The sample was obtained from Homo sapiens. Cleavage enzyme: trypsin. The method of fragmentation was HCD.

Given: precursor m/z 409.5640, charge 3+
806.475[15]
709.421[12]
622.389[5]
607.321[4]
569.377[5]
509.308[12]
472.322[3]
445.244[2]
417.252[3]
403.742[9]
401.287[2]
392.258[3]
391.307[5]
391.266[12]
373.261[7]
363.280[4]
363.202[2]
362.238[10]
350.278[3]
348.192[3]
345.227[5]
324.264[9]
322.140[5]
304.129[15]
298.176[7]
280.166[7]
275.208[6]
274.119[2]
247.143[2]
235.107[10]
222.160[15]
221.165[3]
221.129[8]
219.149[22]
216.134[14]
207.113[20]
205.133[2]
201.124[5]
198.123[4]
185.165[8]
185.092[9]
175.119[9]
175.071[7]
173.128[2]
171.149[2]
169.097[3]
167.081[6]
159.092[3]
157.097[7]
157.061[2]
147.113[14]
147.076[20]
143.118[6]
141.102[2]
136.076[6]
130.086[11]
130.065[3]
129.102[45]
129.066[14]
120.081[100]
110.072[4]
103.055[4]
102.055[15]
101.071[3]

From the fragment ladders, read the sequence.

The precursor's neutral mass is 1225.670 Da, given m/z 409.5640 and charge 3+.

y series (read from the C-terminus; start 19.018, water plus a proton):
y1 147.113: +128.095 = K
y2 275.208: +128.095 = K
y3 362.238: +87.030 = S
y4 509.308: +147.070 = F
y5 622.389: +113.081 = L/I
y6 709.421: +87.032 = S
y7 806.475: +97.054 = P
The last y ion falls 420.20 short of MH+, which corresponds to a gap of unknown composition

From a start of one proton (1.007), the b ions read from the N-terminal end:
b2 175.071: +174.064 = a gap consistent with S + S
b3 322.140: +147.069 = F

Given the precursor mass, the b ion at 322.140 and the y ion at 806.475 break bonds that are 99.07 apart: V

These steps get as far as [174.064 Da]FVPSLFSKK, leaving the gaps open. Leu and Ile weigh the same, so both are written L.

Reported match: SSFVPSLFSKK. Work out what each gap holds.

Gap 174.064 -> SS (174.064)
Total: 1225.671 Da calculated, 1225.670 Da from the precursor.

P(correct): 99%
Labelled peaks:
120.081 immonium F
129.102 y1-H2O
130.086 y1-NH3
147.076 a2
147.113 y1
157.061 b2-H2O
157.097 int. PS-CO
167.081 int. PS-H2O
173.128 int. SL-CO
175.071 b2
185.092 int. PS
198.123 int. SK-H2O
201.124 int. SL
207.113 int. SF-CO
216.134 int. SK
219.149 int. FV-CO
235.107 int. SF
247.143 int. FV
275.208 y2
280.166 int. PSL-H2O
298.176 int. PSL
304.129 b3-H2O
322.140 b3
348.192 int. SLF
362.238 y3
363.202 int. FSK
403.742 y7^2
445.244 int. PSLF
509.308 y4
622.389 y5
709.421 y6
806.475 y7